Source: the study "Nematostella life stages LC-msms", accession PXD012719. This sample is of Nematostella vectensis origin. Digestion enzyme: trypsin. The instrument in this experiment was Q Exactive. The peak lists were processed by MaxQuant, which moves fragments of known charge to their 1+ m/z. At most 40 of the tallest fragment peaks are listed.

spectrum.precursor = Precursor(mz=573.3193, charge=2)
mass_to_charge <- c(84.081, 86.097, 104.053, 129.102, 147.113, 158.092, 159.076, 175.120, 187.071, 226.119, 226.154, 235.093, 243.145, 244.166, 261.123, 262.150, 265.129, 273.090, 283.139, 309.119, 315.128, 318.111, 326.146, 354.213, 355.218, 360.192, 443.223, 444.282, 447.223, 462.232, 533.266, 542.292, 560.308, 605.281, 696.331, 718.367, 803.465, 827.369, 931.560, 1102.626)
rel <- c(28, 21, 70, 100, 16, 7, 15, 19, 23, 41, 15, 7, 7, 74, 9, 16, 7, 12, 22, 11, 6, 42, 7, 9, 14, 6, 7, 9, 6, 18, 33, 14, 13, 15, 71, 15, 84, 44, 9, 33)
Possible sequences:
#1 [Carbamyl]-GNKPYVSLPK: 0.85
#2 anything else: 0.15
PTMs: carbamylation on the N-terminus; Calculated mass: 1144.6241 Da; Intensity explained: 40%; Protein match: 40S ribosomal protein S4 (NEMVEDRAFT_v1g173646, A7SRV8); Protein positions: 231-240; Protein's organism: Nematostella vectensis; Order not shown by the fragments: G1-N2, P4-V6, S7-L8
Marked peaks: 84.081 immonium K-NH3, 86.097 immonium L/I, 129.102 y1-H2O, 147.113 y1, 226.154 y2-H2O, 244.166 y2, 326.146 b3-NH3, 360.192 int(PYV), 443.223 b8-NH3(2+), 444.282 y4, 447.223 int(PYVS), 560.308 int(PYVSL), 803.465 y7, 931.560 y8